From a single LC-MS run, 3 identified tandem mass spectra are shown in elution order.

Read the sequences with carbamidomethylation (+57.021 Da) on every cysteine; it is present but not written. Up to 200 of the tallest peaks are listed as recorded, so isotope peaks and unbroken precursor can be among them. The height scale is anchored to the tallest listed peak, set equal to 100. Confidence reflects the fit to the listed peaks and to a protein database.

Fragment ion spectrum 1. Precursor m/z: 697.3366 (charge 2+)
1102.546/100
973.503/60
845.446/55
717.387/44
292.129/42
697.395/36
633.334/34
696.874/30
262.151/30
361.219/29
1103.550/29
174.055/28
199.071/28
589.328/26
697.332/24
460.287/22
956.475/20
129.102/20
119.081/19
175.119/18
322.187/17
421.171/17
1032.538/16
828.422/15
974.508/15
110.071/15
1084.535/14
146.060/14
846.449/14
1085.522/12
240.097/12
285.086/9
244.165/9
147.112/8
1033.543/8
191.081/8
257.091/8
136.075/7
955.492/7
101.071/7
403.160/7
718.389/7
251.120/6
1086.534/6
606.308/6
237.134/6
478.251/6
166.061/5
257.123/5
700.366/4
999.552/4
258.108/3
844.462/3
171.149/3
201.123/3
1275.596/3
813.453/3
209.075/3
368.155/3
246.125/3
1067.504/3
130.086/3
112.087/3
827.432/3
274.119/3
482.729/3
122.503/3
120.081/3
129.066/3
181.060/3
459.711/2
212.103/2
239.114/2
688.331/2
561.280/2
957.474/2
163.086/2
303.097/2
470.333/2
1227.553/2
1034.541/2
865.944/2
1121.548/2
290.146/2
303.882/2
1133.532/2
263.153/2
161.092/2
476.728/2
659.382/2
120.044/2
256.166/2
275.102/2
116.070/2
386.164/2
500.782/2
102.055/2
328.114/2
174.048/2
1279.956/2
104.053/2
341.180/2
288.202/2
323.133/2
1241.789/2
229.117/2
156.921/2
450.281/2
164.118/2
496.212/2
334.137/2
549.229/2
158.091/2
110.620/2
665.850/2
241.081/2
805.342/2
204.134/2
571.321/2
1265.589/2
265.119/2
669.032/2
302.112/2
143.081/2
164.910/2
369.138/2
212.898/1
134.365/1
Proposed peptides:
1. TW[Trp->Kynurenin]EQQQEVVSR - 90%
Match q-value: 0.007
Source protein: Drebrin-like protein (DBNL, Q9UJU6)
Residues the ladder does not order: T1-W2
Fragment annotation: immonium Q = 101.071, immonium E = 102.055, immonium R-NH3 = 112.087, y1-NH3 = 158.091, y1 = 175.119, EV-CO internal = 201.123, EV internal = 229.117, EQ-H2O internal = 240.097, QQ internal = 257.123, EQ internal = 258.108, y2 = 262.151, y2 M+1 = 263.153, b2-H2O = 274.119, b2 = 292.129, y3 = 361.219, EQQ-H2O internal = 368.155, EQQ internal = 386.164, b3-H2O = 403.160, b3 = 421.171, y4 = 460.287, y8-H2O^2+ = 478.251, b4 = 549.229, y5-H2O = 571.321, y5 = 589.328, prec-H2O^2+ = 688.331, y6-NH3 = 700.366, y6 = 717.387, y6 M+1 = 718.389, b6 = 805.342, y7-H2O = 827.432, y7-NH3 = 828.422, y7 = 845.446, y7 M+1 = 846.449, y8-H2O = 955.492, y8-NH3 = 956.475, y8-NH3 M+1 = 957.474, y8 = 973.503, y8 M+1 = 974.508, y9-H2O = 1084.535, y9-NH3 = 1085.522, y9-NH3 M+1 = 1086.534, y9 = 1102.546, y9 M+1 = 1103.550, y10-NH3 = 1275.596

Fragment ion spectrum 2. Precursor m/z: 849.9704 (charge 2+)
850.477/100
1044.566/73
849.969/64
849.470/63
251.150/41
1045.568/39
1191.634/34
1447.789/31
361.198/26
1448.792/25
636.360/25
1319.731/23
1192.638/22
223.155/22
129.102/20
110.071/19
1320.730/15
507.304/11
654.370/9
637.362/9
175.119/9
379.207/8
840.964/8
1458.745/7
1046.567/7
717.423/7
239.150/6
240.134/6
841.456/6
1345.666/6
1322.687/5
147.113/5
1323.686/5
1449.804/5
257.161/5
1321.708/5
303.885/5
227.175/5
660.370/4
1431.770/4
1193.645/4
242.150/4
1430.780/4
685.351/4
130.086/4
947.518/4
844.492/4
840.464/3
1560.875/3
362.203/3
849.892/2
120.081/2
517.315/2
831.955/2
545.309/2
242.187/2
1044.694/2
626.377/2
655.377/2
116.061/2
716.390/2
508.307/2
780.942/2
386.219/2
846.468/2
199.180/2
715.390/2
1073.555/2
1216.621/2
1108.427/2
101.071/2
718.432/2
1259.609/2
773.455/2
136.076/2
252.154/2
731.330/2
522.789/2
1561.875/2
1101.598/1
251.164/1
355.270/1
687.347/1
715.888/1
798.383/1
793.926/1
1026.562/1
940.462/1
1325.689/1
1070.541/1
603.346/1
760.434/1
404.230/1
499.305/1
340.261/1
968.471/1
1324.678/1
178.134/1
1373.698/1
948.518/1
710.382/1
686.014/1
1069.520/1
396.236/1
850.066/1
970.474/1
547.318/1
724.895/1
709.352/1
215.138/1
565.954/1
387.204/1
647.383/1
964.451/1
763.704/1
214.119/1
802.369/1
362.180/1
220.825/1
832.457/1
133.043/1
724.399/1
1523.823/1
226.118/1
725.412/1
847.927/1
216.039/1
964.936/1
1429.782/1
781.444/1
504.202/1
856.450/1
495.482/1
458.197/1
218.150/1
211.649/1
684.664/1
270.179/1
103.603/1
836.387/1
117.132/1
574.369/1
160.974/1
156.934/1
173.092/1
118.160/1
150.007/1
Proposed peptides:
1. HLQKFPTEGLSSVVR at M+1 - 99%
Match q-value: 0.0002
Source protein: von Willebrand factor A domain-containing protein 8 (VWA8, A3KMH1)
Residues the ladder does not order: G9-L10
Fragment annotation: immonium Q = 101.071, immonium H = 110.071, immonium F = 120.081, y1 = 175.119, a2 = 223.155, LQ internal = 242.150, b2 = 251.150, b2 M+1 = 252.154, y2-NH3 = 257.161, b3-H2O = 361.198, b3-NH3 = 362.180, b3-H2O M+1 = 362.203, b3 = 379.207, QKF internal = 404.230, b4 = 507.304, b4 M+1 = 508.307, LQKF internal = 517.315, y10^2+ = 522.789, y5 = 547.318, a5 = 626.377, b5-H2O = 636.360, b5-H2O M+1 = 637.362, b5 = 654.370, b5 M+1 = 655.377, y12^2+ = 660.370, y13-H2O^2+ = 715.390, y13-H2O^2+ M+1 = 715.888, y13-H2O^2+ M+2 = 716.390, y7 = 717.423, y7 M+1 = 718.432, y13^2+ = 724.399, y13^2+ M+1 = 724.895, y14^2+ = 780.942, y14^2+ M+1 = 781.444, prec-H2O^2+ = 840.464, prec-NH3^2+ = 840.964, y8 = 846.468, prec^2+ = 849.470, prec^2+ M+1 = 849.969, prec^2+ M+2 = 850.477, y9 = 947.518, y9 M+1 = 948.518, y10-H2O = 1026.562, y10 = 1044.566, y10 M+1 = 1045.568, y10 M+2 = 1046.567, y11 = 1191.634, y11 M+1 = 1192.638, y11 M+2 = 1193.645, y12 = 1319.731, y12 M+1 = 1320.730, b12 = 1325.689, y13-H2O = 1429.782, y13-H2O M+1 = 1430.780, y13 = 1447.789, y13 M+1 = 1448.792, y13 M+2 = 1449.804, b14 = 1523.823, y14 = 1560.875, y14 M+1 = 1561.875

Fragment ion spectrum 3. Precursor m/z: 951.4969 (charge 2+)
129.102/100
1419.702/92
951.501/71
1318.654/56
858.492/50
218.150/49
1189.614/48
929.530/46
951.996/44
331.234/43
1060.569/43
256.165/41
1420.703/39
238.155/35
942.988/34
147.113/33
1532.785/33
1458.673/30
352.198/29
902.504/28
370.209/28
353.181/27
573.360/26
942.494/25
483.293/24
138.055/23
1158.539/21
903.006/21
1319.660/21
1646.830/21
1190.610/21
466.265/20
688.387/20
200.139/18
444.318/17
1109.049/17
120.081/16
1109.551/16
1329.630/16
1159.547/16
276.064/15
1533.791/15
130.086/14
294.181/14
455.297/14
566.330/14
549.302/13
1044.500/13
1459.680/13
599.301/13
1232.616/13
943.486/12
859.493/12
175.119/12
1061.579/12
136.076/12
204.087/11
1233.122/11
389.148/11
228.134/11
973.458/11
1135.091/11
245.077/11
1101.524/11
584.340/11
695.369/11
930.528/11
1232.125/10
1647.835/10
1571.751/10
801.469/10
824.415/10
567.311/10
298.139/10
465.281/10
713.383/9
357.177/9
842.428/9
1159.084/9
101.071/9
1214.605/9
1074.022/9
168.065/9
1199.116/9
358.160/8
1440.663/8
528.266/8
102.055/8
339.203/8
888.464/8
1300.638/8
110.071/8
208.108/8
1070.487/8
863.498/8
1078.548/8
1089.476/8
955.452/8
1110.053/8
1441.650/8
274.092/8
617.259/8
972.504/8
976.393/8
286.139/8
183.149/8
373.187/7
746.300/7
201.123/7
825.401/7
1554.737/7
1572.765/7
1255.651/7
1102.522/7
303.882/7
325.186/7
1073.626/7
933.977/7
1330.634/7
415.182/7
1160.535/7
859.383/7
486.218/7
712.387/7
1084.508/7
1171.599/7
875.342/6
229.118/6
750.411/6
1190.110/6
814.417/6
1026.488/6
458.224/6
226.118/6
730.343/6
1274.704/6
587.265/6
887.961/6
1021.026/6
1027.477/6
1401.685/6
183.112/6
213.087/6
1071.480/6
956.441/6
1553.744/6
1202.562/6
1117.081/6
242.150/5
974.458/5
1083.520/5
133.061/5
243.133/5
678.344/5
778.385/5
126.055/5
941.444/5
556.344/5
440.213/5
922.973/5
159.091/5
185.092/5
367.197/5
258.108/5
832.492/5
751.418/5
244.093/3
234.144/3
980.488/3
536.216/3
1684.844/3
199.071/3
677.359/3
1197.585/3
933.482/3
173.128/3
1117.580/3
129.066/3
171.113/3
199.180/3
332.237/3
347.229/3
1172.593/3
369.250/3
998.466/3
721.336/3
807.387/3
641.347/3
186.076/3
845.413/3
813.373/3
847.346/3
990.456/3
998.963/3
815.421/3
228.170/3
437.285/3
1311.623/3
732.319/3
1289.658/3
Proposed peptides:
1. [Formyl]-VKNLTEEMAGLDEIIAK - 85%
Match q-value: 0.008
Residues the ladder does not order: none
Fragment annotation: AG-CO internal = 101.071, immonium E = 102.055, AG internal = 129.066, y1-H2O = 129.102, y1-NH3 = 130.086, y1 = 147.113, GL internal = 171.113, y2-H2O = 200.139, y2-NH3 = 201.123, y2 = 218.150, NL internal = 228.134, a2 = 228.170, LD internal = 229.118, b2-H2O = 238.155, AGL internal = 242.150, EI internal = 243.133, DE internal = 245.077, b2 = 256.165, GLD internal = 286.139, y3 = 331.234, y3 M+1 = 332.237, b3-H2O = 352.198, b3-NH3 = 353.181, AGLD internal = 357.177, LDE internal = 358.160, b3 = 370.209, MAGL internal = 373.187, EMAG internal = 389.148, GLDE internal = 415.182, y4 = 444.318, a4 = 455.297, NLTE internal = 458.224, b4-H2O = 465.281, b4-NH3 = 466.265, b4 = 483.293, a5 = 556.344, b5-H2O = 566.330, b5-NH3 = 567.311, y5 = 573.360, b5 = 584.340, y6 = 688.387, b6-H2O = 695.369, b6 = 713.383, y7 = 801.469, b7-H2O = 824.415, b7-NH3 = 825.401, b7 = 842.428, y8 = 858.492, y8 M+1 = 859.493, y16^2+ = 887.961, y16^2+ M+1 = 888.464, y9 = 929.530, y9 M+1 = 930.528, prec-H2O^2+ = 942.494, prec-NH3^2+ = 942.988, prec-NH3^2+ M+1 = 943.486, prec^2+ = 951.501, prec^2+ M+1 = 951.996, b8-H2O = 955.452, b8-NH3 = 956.441, b8 = 973.458, b8 M+1 = 974.458, b9-H2O = 1026.488, b9-NH3 = 1027.477, b9 = 1044.500, y10 = 1060.569, y10 M+1 = 1061.579, b10-H2O = 1083.520, b10 = 1101.524, b10 M+1 = 1102.522, y11-H2O = 1171.599, y11-H2O M+1 = 1172.593, y11 = 1189.614, y11 M+1 = 1190.610, b11-NH3 = 1197.585, b11 = 1214.605, y12-H2O = 1300.638, b12-H2O = 1311.623, y12 = 1318.654, y12 M+1 = 1319.660, b12 = 1329.630, b12 M+1 = 1330.634, y13-H2O = 1401.685, y13 = 1419.702, y13 M+1 = 1420.703, b13-H2O = 1440.663, b13 = 1458.673, b13 M+1 = 1459.680, y14 = 1532.785, y14 M+1 = 1533.791, b14-H2O = 1553.744, b14-NH3 = 1554.737, b14 = 1571.751, b14 M+1 = 1572.765, y15 = 1646.830, y15 M+1 = 1647.835, b15 = 1684.844

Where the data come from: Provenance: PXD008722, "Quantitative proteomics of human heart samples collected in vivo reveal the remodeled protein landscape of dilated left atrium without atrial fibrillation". Source species: Homo sapiens. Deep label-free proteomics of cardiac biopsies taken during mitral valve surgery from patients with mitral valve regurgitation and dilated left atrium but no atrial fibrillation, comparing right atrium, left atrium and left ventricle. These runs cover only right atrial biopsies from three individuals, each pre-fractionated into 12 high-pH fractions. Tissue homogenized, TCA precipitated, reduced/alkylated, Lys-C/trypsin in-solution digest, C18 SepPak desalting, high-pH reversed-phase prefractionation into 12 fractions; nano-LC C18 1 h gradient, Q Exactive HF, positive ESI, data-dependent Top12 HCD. Experimental condition: material: right atrium biopsy; clinical group: mitral valve regurgitation; fraction: 4. enzyme=trypsin. The peptide ions were fragmented by HCD.